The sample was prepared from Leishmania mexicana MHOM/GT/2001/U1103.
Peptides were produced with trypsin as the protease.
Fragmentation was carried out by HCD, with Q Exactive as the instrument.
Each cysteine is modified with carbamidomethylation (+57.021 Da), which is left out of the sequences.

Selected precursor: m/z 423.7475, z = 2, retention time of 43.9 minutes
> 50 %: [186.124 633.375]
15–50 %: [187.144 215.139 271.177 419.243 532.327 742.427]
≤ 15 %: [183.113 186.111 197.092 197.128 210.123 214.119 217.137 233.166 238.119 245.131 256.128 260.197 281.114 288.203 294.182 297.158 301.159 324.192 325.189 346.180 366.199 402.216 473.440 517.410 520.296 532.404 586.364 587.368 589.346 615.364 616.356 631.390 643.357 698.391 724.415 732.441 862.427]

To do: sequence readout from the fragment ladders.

The 2+ precursor ion, m/z 423.7475, has neutral mass 845.480 Da.

y series (read from the C-terminus; start 19.018, water plus a proton):
y2 288.203: +269.185 = a gap, perhaps L/I + R
y3 419.243: +131.040 = M
y4 532.327: +113.084 = L/I
y5 633.375: +101.048 = T
y6 732.441: +99.066 = V
Spacing between the final y ion and MH+: 114.05 = N

Putting the steps together: NVTLM[269.185 Da]. This is not a full sequence. Each L may be isoleucine.

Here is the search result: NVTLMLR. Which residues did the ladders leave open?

269.185 Da is LR, whose residues add up to 269.185.
The whole peptide comes to 845.479 Da, against 845.480 measured.

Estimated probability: 0.99
Labelled peaks: 186.12 [a2] | 187.14 [internal TL-CO] | 197.09 [b2-NH3] | 197.13 [internal TL-H2O] | 214.12 [b2] | 215.14 [internal TL] | 217.14 [internal LM-CO] | 245.13 [internal LM] | 271.18 [y2-NH3] | 288.20 [y2] | 297.16 [b3-H2O] | 346.18 [internal TLM] | 402.22 [y3-NH3] | 419.24 [y3] | 532.33 [y4] | 615.36 [y5-H2O] | 633.38 [y5] | 732.44 [y6]